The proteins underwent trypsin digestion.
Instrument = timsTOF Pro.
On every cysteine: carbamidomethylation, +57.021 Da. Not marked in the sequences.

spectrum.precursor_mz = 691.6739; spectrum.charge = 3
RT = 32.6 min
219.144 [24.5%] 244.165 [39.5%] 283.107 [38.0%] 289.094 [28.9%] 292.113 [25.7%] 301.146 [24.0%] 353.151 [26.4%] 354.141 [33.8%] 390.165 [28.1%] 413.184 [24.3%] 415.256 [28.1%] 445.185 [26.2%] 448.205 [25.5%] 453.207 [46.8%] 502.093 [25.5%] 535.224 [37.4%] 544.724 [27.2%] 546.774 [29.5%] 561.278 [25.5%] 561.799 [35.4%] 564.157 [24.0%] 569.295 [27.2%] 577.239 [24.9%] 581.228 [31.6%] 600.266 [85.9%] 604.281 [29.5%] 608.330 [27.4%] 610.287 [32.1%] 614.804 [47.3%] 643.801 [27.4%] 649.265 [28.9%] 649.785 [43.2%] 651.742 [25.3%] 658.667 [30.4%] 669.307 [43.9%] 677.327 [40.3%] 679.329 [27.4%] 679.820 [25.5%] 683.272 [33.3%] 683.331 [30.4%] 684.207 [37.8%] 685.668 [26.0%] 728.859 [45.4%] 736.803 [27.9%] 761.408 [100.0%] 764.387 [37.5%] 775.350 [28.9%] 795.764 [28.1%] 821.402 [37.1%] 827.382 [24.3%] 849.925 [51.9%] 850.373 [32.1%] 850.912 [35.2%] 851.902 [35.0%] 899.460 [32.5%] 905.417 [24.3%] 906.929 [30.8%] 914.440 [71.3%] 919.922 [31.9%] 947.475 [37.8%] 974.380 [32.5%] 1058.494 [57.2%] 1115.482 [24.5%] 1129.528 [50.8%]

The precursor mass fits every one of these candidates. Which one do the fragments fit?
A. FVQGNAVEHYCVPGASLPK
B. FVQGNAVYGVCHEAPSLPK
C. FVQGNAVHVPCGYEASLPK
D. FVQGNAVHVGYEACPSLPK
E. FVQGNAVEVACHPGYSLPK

E. How many b and y ions does each candidate match? 7 for A, 7 for B, 7 for C, 7 for D and 10 for E.

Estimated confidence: 99%
Peak identities:
219.144  a2
244.165  y2
600.266  b6-NH3
614.804  y11++
679.329  y12++
685.668  precursor-H2O+++
728.859  y13++
761.408  y7
764.387  y14++
821.402  y15++
849.925  y16++
850.373  b16-NH3++
905.417  y17-NH3++
906.929  b17-NH3++
1058.494  y9
1129.528  y10